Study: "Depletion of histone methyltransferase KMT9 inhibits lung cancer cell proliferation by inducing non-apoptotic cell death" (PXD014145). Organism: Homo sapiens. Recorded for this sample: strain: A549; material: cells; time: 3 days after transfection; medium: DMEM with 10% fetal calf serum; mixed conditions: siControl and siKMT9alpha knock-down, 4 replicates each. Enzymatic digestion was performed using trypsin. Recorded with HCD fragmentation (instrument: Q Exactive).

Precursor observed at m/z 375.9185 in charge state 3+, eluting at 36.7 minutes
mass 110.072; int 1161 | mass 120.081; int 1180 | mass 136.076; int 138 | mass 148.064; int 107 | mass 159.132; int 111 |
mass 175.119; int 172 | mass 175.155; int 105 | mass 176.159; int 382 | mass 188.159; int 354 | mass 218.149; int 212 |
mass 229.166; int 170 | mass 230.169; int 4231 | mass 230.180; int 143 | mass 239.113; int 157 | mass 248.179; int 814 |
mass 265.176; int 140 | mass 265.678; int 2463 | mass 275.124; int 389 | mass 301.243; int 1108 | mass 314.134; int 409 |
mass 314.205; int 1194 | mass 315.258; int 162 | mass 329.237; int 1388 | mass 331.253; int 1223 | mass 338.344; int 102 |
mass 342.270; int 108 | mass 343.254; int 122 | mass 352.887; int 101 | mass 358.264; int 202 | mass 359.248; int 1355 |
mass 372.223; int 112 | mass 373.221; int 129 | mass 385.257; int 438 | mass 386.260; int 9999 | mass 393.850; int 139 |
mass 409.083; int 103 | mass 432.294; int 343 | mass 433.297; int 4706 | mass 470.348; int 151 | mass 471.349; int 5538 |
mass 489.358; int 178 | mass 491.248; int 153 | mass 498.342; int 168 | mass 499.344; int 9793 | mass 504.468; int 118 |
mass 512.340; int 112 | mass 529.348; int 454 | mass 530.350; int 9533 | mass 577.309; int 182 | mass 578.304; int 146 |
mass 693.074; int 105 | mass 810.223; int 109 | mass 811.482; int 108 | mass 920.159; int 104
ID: [TMT6plex]-VGLPPGK[TMT6plex], 95%
PTMs: a TMT 6/10/11-plex tag on the N-terminus and a TMT 6/10/11-plex tag on K7
Molecular formula: C47[13C]8H94N10[15N]2O12
Calculated monoisotopic mass: 1124.7323 Da
Error: +1.2 ppm
Cleavages seen: 5 of 6
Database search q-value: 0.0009
Protein match: Nucleolar and coiled-body phosphoprotein 1 (NOLC1, Q14978)
Stretches of unproven order: G6-K7
Fragment matches: y2 at 433.297, y3 at 530.350, y3^2 at 265.678, y4^2 at 314.205, b1 at 329.237, b2 at 386.260, b3 at 499.344, y1-17 at 359.248, y3-18 at 512.340, a1 at 301.243, a2 at 358.264, a3 at 471.349, cleaved tag at 230.169